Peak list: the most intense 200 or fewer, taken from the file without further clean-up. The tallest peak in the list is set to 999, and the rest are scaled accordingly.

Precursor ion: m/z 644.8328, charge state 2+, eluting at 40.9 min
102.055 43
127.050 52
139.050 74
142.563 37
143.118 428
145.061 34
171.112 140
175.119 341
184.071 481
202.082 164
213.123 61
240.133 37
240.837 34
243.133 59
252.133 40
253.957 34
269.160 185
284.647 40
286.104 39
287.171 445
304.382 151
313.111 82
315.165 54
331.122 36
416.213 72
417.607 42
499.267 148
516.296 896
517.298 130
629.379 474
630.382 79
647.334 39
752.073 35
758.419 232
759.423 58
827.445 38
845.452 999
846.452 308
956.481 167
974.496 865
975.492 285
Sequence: GSGLESELPMLR (confidence 99%)
Molecular formula: C54H93N15O19S
Precursor mass error: +1.4 ppm
Bond coverage: 8 of 11
Fragment annotation: 845.452 [y(7)], 516.296 [y(4)], 974.496 [y(8)], 184.071 [b(3)-H2O], 629.379 [y(5)], 287.171 [a(4)], 143.118 [int(GL-CO)], 175.119 [y(1)], 846.452 [y(7) 13C], 975.492 [y(8) 13C], 758.419 [y(6)], 956.481 [y(8)-H2O], 202.082 [b(3)], 499.267 [y(4)-NH3], 171.112 [int(GL)], 517.298 [y(4) 13C], 630.382 [y(5) 13C], 243.133 [int(LE)], 759.423 [y(6) 13C], 315.165 [b(4)], 127.050 [b(2)-H2O], 102.055 [imm. E], 827.445 [y(7)-H2O], 145.061 [b(2)]

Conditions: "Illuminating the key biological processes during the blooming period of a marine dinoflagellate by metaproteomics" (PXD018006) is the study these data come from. Source organism: Prorocentrum donghaiense. Enzymatic digestion was performed using trypsin. The spectra come from Q Exactive HF, and fragmentation was by HCD.